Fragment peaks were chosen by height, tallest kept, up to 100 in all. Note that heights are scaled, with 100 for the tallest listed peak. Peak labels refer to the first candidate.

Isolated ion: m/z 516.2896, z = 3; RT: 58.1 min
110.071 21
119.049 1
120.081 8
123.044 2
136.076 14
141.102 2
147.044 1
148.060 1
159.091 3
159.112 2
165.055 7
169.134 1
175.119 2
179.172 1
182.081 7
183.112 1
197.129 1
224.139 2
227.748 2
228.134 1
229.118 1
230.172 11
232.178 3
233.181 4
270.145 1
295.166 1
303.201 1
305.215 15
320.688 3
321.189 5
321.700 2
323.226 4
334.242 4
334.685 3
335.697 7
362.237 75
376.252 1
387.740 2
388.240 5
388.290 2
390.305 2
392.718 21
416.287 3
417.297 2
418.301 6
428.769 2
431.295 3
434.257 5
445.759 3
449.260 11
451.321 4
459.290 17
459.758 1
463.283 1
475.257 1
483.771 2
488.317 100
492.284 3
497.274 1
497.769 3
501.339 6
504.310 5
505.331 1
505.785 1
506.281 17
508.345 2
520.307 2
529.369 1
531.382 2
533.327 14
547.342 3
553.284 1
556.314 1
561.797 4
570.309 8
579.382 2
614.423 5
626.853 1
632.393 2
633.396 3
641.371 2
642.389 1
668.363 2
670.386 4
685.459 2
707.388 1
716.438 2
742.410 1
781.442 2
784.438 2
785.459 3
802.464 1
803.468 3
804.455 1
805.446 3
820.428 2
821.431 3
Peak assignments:
y1 +Y 182.08
y2 +L 295.17
b1 +[+304.2071]-E 434.26
b2 +V 533.33
b3 +H 670.39
b3(2+) 335.70
b4(2+) +N 392.72
b5(2+) +L 449.26
b6(2+) +N 506.28
b7(2+) +Q 570.31
b8(2+) +L 626.85
b6-H2O(2+) 497.27
b6-NH3(2+) 497.77
b7-NH3(2+) 561.80
a2 505.33
a3 642.39
Imm-H 110.07
Imm-Y 136.08
whole tag 305.22
First choice: [+304.2071]-EVHNLNQLLY, probability 99%
Chemical formula: C64[13C]7H112N16[15N]2O20
Calculated monoisotopic mass: 1545.8476 Da
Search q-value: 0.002
Organism: Homo sapiens
Neutral mass: 1545.847 Da
Cleavage: one end was not made by the enzyme
Order taken from the database: none

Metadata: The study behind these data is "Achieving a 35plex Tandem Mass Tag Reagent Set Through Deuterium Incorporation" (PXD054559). The sample comes from Homo sapiens. The sample: material: cells. The digestion used trypsin. Tandem mass spectra were obtained by HCD.